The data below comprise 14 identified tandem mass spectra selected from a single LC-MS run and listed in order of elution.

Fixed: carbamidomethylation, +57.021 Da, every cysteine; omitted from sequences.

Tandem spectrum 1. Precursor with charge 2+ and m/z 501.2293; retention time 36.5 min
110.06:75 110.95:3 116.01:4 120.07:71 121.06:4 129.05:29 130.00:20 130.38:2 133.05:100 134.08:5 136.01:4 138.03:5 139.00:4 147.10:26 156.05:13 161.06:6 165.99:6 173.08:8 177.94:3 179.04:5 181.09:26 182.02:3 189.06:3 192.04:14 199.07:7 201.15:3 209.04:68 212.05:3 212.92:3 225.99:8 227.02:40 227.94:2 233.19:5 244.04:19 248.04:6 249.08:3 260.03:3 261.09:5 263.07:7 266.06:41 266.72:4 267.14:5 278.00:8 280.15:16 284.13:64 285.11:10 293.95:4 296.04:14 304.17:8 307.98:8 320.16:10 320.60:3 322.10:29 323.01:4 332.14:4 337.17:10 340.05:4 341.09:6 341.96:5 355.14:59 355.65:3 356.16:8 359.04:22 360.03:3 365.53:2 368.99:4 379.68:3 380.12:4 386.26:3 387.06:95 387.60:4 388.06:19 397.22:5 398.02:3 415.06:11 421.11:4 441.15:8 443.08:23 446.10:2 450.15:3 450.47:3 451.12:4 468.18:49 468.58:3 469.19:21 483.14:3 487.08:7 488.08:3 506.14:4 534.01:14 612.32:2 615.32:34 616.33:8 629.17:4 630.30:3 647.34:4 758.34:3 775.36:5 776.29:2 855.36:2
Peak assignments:
b3 387.06
immonium H 110.06
immonium F 120.07
b2-H2O 209.04
y2 284.13
y3 355.14
y4 468.18
y2-H2O 266.06
b2 227.02
y5 615.32
y1-H2O 129.05
y1 147.10
a3 359.04
b4 534.01
y3-H2O 337.17
y5 13C 616.33
a2 199.07
y6 775.36
b3-H2O 368.99
b5-H2O 629.17
y6-NH3 758.34
b7 855.36
y6 13C 776.29
Plausible peptides:
1. (pyro)-QDCFLAHK: confident, 99%

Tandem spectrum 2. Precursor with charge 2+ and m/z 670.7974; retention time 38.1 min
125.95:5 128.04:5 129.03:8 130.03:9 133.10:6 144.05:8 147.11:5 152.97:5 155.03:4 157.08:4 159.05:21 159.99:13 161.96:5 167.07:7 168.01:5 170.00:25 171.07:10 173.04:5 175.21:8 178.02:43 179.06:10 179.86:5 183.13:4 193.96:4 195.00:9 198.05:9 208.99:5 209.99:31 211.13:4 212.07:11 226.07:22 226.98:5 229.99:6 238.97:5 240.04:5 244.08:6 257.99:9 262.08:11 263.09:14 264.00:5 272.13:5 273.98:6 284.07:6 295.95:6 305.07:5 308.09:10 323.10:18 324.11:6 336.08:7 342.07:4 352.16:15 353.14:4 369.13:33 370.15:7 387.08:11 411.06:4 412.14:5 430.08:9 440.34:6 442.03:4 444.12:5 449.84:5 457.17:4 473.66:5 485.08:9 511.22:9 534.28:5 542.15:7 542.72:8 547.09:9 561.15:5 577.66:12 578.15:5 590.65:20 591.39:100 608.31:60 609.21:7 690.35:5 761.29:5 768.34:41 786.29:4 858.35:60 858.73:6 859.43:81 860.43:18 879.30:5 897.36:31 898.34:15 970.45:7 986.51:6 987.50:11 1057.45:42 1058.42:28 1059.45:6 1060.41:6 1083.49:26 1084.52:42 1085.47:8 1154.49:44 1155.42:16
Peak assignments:
y6 608.31
y10 1154.49
y9 1057.45
y7 768.34
y3 369.13
y8 897.36
y9 13C 1058.42
y10 13C 1155.42
y3-NH3 352.16
y8 13C 898.34
y10²⁺ 577.66
y5 511.22
y1 175.21
y3 13C 370.15
y6 13C 609.21
b2 284.07
y2 272.13
y8-H2O 879.30
b3 444.12
y1-H2O 157.08
y3-NH3 13C 353.14
Plausible peptides:
1. WPCECPAAPPR: confident, 99%

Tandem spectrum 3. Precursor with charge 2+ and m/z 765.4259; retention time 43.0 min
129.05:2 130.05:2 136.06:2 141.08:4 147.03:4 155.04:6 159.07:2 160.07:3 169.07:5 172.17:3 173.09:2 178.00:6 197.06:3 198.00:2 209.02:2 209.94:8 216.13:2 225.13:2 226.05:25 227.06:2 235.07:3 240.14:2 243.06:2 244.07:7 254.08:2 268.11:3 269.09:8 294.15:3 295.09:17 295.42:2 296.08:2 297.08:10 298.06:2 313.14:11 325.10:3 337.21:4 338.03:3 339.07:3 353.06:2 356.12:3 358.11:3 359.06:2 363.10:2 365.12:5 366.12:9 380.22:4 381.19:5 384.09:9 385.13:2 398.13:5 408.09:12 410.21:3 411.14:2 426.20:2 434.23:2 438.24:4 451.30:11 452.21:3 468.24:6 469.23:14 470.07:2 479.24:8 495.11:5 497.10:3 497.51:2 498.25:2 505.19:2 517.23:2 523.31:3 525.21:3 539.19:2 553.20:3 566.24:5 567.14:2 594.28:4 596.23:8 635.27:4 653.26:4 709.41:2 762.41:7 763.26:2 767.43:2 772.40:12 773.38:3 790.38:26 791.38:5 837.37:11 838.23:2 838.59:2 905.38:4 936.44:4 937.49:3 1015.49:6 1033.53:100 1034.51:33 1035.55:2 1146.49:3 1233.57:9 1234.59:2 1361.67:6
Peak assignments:
y11 1033.53
y11 13C 1034.51
b3 226.05
a6 469.23
y9 837.37
y4-NH3 451.30
b4 297.08
b5-H2O 366.12
y13 1233.57
b5 384.09
a4 269.09
b6-H2O 479.24
y6 596.23
y2 244.07
y11-H2O 1015.49
y15 1361.67
y4 468.24
y3 381.19
b2 169.07
a7 566.24
a2 141.08
b7 594.28
y1 147.03
y10 936.44
y4-NH3 13C 452.21
a5 356.12
b6 497.10
y10 13C 937.49
y12 1146.49
y1-H2O 129.05
y9 13C 838.23
y7 709.41
y5 539.19
y11²⁺ 517.23
y13 13C 1234.59
b5 13C 385.13
Plausible peptides:
1. APGASIPVAGLGASHPK: confident, 99%

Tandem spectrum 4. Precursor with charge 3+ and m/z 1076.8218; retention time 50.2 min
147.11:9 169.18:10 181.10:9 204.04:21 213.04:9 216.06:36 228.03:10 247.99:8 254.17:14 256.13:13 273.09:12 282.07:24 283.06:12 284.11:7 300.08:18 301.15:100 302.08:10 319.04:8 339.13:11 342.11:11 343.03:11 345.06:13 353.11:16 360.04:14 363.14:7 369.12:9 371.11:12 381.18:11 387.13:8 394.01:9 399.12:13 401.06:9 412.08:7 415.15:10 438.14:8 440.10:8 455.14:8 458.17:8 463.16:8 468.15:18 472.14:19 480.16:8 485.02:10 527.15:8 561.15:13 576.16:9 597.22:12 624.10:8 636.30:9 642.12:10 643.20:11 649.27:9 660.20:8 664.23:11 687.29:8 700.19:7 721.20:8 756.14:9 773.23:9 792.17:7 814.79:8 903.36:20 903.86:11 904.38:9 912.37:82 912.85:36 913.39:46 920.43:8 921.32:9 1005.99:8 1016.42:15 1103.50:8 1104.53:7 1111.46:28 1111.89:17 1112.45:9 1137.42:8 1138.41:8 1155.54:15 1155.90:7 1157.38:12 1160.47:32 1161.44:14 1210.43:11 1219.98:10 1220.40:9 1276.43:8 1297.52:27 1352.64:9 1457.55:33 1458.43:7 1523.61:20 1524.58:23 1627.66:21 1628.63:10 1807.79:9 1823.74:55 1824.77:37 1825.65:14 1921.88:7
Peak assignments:
y3 301.15
y18²⁺ 912.37
y18 1823.74
y18 13C 1824.77
b2 216.06
y14 1457.55
y12 1160.47
y22²⁺ 1111.46
y13 1297.52
y2 204.04
y16 1627.66
y9 903.36
y5 472.14
y10 1016.42
y12 13C 1161.44
b4 360.04
b3 273.09
b4-NH3 343.03
b4-H2O 342.11
y24²⁺ 1219.98
y4 415.15
y16 13C 1628.63
b8-H2O 773.23
y1 147.11
y13²⁺ 649.27
b9 920.43
b7-H2O 660.20
y25²⁺ 1276.43
y7 687.29
y16²⁺ 814.79
y20²⁺ 1005.99
y11 1103.50
y5-NH3 455.14
b16-H2O²⁺ 792.17
y14 13C 1458.43
Plausible peptides:
1. SQGSSCALESPDSVPVGICHGSLSESQGNPGK: confident, 99%

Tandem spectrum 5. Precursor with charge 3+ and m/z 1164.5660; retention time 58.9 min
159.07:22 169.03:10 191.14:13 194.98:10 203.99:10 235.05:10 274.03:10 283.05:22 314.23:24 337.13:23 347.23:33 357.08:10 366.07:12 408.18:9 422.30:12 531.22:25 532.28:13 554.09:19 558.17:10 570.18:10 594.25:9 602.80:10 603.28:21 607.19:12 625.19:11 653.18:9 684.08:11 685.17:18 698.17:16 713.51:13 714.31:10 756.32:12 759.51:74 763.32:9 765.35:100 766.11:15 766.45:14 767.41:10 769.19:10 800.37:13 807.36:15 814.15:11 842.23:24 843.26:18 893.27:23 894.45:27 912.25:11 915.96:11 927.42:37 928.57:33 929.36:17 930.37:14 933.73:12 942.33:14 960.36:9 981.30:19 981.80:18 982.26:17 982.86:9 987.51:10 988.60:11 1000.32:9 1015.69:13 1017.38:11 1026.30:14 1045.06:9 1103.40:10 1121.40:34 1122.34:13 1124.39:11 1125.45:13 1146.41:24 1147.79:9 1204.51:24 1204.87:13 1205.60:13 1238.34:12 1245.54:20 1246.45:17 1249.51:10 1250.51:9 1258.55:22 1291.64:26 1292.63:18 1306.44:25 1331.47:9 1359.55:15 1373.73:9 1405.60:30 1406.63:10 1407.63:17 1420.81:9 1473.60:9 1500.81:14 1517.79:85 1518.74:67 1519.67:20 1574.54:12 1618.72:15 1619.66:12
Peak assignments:
y7 765.35
y14 1517.79
y14²⁺ 759.51
y14 13C 1518.74
b3 347.23
b12 1405.60
y12 1291.64
y5 531.22
y11 1204.51
b10 1146.41
immonium W 159.07
b11 1245.54
y12 13C 1292.63
b11 13C 1246.45
y15 1618.72
b8-H2O or b25³⁺ 942.33
a2 191.14
y15 13C 1619.66
y22²⁺ 1238.34
b9 1017.38
b12 13C 1406.63
y27³⁺ or b9-NH3 1000.32
y13 1420.81
b8 960.36
Plausible peptides:
1. AFQFVETHGEVCPANWTPESPTIKPHPTASR: confident, 99%

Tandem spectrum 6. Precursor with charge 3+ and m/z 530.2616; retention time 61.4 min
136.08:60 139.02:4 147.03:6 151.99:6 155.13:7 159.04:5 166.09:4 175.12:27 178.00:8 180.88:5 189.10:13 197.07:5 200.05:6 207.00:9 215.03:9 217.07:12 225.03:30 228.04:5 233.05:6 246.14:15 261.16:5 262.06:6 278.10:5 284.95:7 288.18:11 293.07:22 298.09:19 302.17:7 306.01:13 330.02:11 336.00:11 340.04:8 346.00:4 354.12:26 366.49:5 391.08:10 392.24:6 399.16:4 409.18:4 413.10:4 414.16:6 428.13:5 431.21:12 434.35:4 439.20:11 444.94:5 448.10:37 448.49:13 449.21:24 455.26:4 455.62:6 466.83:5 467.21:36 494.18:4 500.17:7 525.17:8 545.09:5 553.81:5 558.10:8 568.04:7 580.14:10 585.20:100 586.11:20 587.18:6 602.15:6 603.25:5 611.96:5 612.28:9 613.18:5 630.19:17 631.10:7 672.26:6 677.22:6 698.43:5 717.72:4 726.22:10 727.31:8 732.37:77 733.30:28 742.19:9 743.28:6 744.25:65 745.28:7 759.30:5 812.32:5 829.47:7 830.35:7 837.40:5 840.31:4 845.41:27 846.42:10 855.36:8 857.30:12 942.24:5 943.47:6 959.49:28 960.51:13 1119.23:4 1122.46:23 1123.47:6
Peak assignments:
y4 585.20
y5 732.37
b6 744.25
immonium Y 136.08
y3 448.10
b4 467.21
b2 225.03
y5 13C 733.30
y7 959.49
y6 845.41
y1 175.12
b3 354.12
y8 1122.46
y4²⁺ 293.07
y4 13C 586.11
b5 630.19
y7 13C 960.51
y3-NH3 431.21
b7 857.30
a4 439.20
y2 288.18
y6 13C 846.42
y11²⁺ or b6-H2O 726.22
b2-H2O 207.00
b5-H2O 612.28
b5 13C 631.10
b6 13C 745.28
a2 197.07
Plausible peptides:
1. HSELYNLFHCLR: confident, 99%

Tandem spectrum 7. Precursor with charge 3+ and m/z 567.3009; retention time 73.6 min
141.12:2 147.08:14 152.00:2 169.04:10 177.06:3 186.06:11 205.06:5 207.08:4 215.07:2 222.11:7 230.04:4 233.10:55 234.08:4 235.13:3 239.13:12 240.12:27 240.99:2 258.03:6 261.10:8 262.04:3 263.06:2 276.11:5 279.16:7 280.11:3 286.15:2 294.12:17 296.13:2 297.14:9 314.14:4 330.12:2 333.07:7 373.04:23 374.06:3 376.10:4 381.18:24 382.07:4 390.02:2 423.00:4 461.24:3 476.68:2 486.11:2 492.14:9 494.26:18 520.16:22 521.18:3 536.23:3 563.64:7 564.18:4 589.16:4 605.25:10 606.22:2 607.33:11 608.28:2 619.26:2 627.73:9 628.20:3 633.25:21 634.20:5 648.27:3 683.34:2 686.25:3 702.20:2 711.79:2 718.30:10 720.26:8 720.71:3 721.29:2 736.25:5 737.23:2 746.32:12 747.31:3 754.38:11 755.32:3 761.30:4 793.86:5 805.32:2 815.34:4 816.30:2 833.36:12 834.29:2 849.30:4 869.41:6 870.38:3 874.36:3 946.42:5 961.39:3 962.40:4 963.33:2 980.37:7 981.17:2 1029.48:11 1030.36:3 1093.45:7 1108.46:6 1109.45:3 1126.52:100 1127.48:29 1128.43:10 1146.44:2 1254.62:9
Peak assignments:
y9 1126.52
a2 233.10
y9 13C 1127.48
y3 381.18
y4 494.26
y2 294.12
y1 147.08
y8 1029.48
y6 754.38
y5 607.33
y10 1254.62
y10²⁺ 627.73
b2 261.10
b9 1093.45
y7 869.41
y13²⁺ 793.86
y2-H2O 276.11
b8 946.42
y3 13C 382.07
y8 13C 1030.36
y6 13C 755.32
y7 13C 870.38
y5 13C 608.28
Plausible peptides:
1. LFGQKPCDFLLSFK: confident, 99%

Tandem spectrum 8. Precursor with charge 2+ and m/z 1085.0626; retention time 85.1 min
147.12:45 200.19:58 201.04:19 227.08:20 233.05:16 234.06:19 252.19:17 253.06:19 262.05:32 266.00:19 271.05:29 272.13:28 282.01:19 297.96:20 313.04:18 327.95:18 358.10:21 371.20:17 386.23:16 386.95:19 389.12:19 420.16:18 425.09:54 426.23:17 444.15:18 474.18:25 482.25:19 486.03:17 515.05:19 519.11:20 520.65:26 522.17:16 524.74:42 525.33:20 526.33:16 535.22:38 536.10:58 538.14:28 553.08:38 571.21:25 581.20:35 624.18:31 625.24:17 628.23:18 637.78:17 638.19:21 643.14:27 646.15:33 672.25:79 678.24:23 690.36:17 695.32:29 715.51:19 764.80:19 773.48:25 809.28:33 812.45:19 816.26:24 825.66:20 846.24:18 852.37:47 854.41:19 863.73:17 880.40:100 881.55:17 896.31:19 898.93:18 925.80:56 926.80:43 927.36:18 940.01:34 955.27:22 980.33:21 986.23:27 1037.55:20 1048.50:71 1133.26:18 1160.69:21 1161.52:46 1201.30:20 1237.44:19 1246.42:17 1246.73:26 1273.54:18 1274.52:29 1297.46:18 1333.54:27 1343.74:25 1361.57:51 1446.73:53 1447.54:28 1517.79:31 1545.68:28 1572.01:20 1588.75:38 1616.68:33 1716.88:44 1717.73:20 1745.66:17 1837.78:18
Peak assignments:
b7 880.40
b9 1048.50
y3 425.09
b12 1361.57
a7 852.37
b10 1161.52
y1 147.12
b9²⁺ 524.74
y4 553.08
b10²⁺ 581.20
b6 809.28
b15 1616.68
b5 646.15
y2 262.05
y5 624.18
b2 271.05
y6 695.32
b11 1274.52
b14 1545.68
b14²⁺ 773.48
b12-H2O or y13-NH3 1343.74
y6-NH3 678.24
b2-H2O 253.06
b4 515.05
b5-H2O 628.23
b7 13C 881.55
y3 13C 426.23
y5 13C 625.24
Plausible peptides:
1. RNPFMYAPAILSLAAQYDK: confident, 99%

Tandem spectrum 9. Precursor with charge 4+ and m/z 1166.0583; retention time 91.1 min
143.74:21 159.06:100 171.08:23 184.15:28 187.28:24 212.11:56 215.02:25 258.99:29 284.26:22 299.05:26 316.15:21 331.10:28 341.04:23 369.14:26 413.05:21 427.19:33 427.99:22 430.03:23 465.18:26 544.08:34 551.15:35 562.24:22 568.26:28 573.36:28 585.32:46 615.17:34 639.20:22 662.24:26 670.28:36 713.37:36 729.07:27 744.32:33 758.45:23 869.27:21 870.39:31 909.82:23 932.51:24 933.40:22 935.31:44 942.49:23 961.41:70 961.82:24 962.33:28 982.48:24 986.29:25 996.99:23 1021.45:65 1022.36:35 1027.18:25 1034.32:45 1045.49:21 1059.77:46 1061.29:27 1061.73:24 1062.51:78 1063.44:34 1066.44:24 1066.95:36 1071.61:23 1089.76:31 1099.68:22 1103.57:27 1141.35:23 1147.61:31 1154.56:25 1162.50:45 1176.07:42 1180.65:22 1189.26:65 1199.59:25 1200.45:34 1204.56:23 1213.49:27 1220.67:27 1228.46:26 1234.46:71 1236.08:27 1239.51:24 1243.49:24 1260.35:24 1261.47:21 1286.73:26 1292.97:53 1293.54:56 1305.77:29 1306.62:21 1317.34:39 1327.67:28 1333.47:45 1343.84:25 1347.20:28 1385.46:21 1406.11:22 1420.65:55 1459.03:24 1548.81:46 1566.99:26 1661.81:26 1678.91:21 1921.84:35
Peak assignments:
immonium W 159.06
y8 1062.51
b32³⁺ 1234.46
y7 961.41
y29³⁺ 1189.26
y16²⁺ 1021.45
y20²⁺ or y32³⁺ 1292.97
b5 615.17
y8 13C 1063.44
y26³⁺ 1089.76
b15-H2O 1661.81
y9 1199.59
b26²⁺ or b37³⁺ 1459.03
b2 171.08
y22²⁺ 1406.11
y6²⁺ 413.05
y10 1385.46
y8-NH3 1045.49
Plausible peptides:
1. GLWEEVAPTLPDSHFDGILYDTYPLSEETWHTHQFNFIR: fairly confident, 90%

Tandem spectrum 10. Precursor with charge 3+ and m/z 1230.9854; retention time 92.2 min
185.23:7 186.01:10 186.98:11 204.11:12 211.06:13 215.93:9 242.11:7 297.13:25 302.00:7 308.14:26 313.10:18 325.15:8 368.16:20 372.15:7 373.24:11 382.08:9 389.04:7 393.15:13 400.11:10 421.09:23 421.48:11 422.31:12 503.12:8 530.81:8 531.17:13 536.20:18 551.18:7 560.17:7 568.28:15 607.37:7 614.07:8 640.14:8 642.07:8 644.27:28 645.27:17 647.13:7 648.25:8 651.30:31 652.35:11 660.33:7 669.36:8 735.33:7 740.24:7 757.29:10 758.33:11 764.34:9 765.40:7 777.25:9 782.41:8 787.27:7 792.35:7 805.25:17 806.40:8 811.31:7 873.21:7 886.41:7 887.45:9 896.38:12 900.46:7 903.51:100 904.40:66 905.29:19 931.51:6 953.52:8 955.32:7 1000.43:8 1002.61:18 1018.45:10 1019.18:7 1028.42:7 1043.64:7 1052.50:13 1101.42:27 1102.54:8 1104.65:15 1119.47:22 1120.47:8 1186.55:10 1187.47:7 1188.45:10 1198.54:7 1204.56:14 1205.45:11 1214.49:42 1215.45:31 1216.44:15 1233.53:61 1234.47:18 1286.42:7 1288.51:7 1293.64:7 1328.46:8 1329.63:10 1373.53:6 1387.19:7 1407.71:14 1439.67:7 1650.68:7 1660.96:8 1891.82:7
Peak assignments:
y8 903.51
b11-H2O 1214.49
b11-H2O 13C 1215.45
b10-H2O 1101.42
b10 1119.47
y9 1002.61
y4 536.20
b7 805.25
y12 1407.71
a11 1204.56
y16²⁺ 896.38
y3 373.24
b12 1329.63
b3 400.11
b9 1018.45
b3-H2O 382.08
b10-H2O 13C 1102.54
y14²⁺ 782.41
b10 13C 1120.47
b9-H2O 1000.43
y5 607.37
y11 1293.64
b16²⁺ 900.46
a3 372.15
y6 735.33
b7-H2O 787.27
y2-H2O 242.11
b10²⁺ 560.17
Plausible peptides:
1. HYVSCSAVNTLPPIIFTINGVNYQVPAQAYILK: confident, 99%

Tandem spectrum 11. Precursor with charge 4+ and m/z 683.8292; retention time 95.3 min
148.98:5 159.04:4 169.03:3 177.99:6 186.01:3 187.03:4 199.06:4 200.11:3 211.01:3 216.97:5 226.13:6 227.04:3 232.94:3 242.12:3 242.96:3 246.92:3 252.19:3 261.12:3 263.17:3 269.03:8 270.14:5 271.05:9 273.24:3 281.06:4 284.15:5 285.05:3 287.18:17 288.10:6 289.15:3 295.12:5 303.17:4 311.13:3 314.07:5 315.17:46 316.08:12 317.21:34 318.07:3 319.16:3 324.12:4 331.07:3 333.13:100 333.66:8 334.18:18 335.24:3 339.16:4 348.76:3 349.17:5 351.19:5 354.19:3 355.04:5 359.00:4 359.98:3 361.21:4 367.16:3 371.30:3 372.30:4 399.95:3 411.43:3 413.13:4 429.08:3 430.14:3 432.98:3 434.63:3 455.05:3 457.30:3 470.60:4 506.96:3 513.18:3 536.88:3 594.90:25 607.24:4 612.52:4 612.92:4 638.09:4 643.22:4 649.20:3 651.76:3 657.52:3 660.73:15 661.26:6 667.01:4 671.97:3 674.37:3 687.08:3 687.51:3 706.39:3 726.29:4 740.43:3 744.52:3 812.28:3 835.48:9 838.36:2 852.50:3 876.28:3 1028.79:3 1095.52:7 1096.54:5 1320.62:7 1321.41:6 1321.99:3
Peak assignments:
y10²⁺ 660.73
y6 835.48
y8 1095.52
y10 1320.62
y8 13C 1096.54
y4 607.24
immonium W 159.04
b2 186.01
Plausible peptides:
1. GQDGDFVSCIFSVPQLFDLHWHK: fairly confident, 90%

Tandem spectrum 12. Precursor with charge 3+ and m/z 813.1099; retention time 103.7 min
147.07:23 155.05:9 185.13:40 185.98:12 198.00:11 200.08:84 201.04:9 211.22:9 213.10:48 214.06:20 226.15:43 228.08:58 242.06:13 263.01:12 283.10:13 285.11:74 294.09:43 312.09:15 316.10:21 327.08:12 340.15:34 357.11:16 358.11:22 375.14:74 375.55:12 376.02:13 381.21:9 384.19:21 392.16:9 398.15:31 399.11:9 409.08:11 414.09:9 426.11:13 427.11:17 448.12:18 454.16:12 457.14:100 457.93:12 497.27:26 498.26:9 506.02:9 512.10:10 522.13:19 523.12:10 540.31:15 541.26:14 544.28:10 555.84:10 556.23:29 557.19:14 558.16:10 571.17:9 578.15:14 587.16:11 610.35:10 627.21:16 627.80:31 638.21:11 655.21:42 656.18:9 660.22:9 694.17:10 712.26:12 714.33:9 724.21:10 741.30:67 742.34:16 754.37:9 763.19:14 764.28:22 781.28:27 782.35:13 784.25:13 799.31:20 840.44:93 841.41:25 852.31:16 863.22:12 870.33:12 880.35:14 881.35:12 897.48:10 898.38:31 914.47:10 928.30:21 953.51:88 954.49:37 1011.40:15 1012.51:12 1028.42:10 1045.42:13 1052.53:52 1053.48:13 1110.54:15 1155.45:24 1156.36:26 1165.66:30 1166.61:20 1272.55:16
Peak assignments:
y3 457.14
y7 840.44
y8 953.51
a2 200.08
b3 375.14
y6 741.30
b2 228.08
y9 1052.53
y2 294.09
y8 13C 954.49
b12-H2O²⁺ 627.80
y10 1165.66
y4 556.23
y7 13C 841.41
b11-H2O 1155.45
y1 147.07
b3-NH3 358.11
b15²⁺ 799.31
y10 13C 1166.61
b3-H2O 357.11
y6 13C 742.34
b12 1272.55
y5 627.21
b9-H2O 1011.40
y4 13C 557.19
y9 13C 1053.48
b4-H2O 454.16
b9-H2O 13C 1012.51
b11²⁺ 587.16
b8 914.47
b6 714.33
Plausible peptides:
1. NLFPQNSLDGSVLVLVNAVYFK: confident, 99%

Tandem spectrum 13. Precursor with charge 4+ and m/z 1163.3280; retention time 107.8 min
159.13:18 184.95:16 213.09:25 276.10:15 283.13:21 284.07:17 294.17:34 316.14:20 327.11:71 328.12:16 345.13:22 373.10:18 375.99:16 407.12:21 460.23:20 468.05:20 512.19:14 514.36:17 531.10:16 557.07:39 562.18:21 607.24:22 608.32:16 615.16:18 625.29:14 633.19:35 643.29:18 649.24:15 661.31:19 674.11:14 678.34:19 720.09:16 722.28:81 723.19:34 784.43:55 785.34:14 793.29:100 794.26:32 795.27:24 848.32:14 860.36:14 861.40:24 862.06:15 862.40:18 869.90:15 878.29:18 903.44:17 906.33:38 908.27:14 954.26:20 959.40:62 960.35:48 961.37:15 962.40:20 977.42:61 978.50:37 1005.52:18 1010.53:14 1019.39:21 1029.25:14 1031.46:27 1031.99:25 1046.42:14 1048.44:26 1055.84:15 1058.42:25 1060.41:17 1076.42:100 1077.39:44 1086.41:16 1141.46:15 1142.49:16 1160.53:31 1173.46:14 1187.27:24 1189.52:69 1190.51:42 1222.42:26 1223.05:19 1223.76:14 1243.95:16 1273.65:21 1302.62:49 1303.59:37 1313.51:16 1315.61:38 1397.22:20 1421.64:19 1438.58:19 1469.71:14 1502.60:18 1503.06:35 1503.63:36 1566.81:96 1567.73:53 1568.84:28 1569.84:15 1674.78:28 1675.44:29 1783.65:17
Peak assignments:
b7 793.29
b10 1076.42
y13 1566.81
b11 1189.52
b9-H2O or y16²⁺ 959.40
b9 977.42
y13²⁺ 784.43
y13 13C 1567.73
b12 1302.62
b10 13C 1077.39
b11 13C 1190.51
y7 906.33
y22²⁺ or b35³⁺ 1315.61
b12 13C 1303.59
b9 13C 978.50
y25²⁺ 1503.06
y2 294.17
b7 13C 794.26
y28²⁺ 1674.78
y18²⁺ 1031.46
a10 1048.44
y21²⁺ 1222.42
b10-H2O 1058.42
y3 407.12
b3 316.14
b6 678.34
immonium W 159.13
b5 531.10
y2-H2O 276.10
y12 1469.71
Plausible peptides:
1. APFTNFDPSVLLPSCPDYWAYFGSLTHPPLHESVTWIIFK: confident, 99%

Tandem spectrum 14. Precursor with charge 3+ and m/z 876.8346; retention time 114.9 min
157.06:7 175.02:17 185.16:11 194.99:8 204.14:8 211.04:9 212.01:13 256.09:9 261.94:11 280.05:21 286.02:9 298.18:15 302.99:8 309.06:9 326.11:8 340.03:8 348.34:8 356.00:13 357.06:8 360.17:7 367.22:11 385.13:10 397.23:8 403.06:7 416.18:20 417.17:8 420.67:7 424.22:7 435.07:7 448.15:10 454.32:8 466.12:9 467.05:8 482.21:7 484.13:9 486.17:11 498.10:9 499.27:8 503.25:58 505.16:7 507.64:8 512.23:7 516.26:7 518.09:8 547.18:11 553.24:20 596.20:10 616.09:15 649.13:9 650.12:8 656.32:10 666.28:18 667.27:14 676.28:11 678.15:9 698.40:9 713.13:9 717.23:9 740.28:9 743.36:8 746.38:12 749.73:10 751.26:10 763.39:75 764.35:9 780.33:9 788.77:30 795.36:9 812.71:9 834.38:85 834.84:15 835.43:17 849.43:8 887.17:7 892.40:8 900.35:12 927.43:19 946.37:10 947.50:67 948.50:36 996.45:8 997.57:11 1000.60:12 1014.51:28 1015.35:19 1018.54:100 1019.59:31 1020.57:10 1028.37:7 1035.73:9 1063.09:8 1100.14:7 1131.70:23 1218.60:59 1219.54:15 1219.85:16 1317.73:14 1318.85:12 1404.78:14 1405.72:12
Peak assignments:
y10 1018.54
y8 834.38
y7 763.39
y9 947.50
y12 1218.60
y5 503.25
y9 13C 948.50
y10 13C 1019.59
b9 1014.51
y11 1131.70
y4 416.18
b8 927.43
b9 13C 1015.35
y1 175.02
a3 298.18
y12 13C 1219.54
y13 1317.73
y14 1404.78
b2 212.01
y13 13C 1318.85
y14 13C 1405.72
y7-NH3 746.38
y5-NH3 486.17
b12²⁺ 656.32
b3-NH3 309.06
y7 13C 764.35
b7 780.33
b4 454.32
b9²⁺ 507.64
b2-NH3 194.99
b3 326.11
y3 302.99
b9-H2O 996.45
y1-H2O 157.06
Plausible peptides:
1. NPNKNVIFSPLSVSIALAFLSLGAR: confident, 99%

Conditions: enzyme=trypsin. Dissociation method: HCD. Low-resolution MS/MS; allow 0.5 m/z on fragment masses.